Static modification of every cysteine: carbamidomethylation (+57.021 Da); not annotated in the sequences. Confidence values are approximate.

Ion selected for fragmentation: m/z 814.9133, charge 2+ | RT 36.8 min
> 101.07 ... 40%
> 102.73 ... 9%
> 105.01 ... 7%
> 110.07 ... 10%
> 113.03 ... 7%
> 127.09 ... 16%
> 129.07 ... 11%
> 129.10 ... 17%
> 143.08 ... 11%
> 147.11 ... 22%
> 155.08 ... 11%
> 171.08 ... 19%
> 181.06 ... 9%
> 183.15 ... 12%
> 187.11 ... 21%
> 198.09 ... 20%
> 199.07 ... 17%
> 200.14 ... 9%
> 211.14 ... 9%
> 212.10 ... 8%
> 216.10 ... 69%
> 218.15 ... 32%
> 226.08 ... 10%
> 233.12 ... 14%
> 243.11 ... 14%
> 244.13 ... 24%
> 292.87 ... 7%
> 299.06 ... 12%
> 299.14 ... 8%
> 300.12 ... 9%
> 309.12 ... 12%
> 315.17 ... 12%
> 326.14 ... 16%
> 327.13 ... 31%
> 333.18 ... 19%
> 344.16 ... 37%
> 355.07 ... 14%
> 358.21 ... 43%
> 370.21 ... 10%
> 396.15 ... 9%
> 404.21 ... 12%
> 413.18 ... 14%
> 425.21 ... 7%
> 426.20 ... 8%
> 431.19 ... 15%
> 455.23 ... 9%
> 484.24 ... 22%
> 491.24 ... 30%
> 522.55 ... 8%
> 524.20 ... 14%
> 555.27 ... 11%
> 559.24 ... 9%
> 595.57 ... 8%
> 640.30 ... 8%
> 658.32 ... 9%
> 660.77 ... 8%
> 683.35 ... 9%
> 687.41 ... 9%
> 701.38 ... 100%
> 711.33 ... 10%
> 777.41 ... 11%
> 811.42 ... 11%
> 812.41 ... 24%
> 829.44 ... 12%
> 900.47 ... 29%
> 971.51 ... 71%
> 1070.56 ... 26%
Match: TNQSQVAAQPLSADAK
Probability correct: 99%
Mods: none
Elemental formula: C67H113N21O26
Bonds covered: 13 of 15
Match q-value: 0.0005
Order taken from the database: T1-N2, P10-L11
Fragment ions:
147.11  y1
218.15  y2
333.18  y3
404.21  y4
491.24  y5
701.38  y7
829.44  y8
900.47  y9
971.51  y10
1070.56  y11
216.10  b2
344.16  b3
431.19  b4
559.24  b5
658.32  b6
129.10  y1-18
200.14  y2-18
315.17  y3-18
811.42  y8-18
812.41  y8-17
198.09  b2-18
199.07  b2-17
326.14  b3-18
327.13  b3-17
413.18  b4-18
640.30  b6-18
711.33  b7-18
143.08  internal-AA
183.15  internal-PL-28
211.14  internal-PL
243.11  internal-NQ
370.21  internal-QVAA
484.24  internal-PLSAD
101.07  immonium Q

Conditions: Protein digestion was performed with trypsin. Measured on Q Exactive (HCD).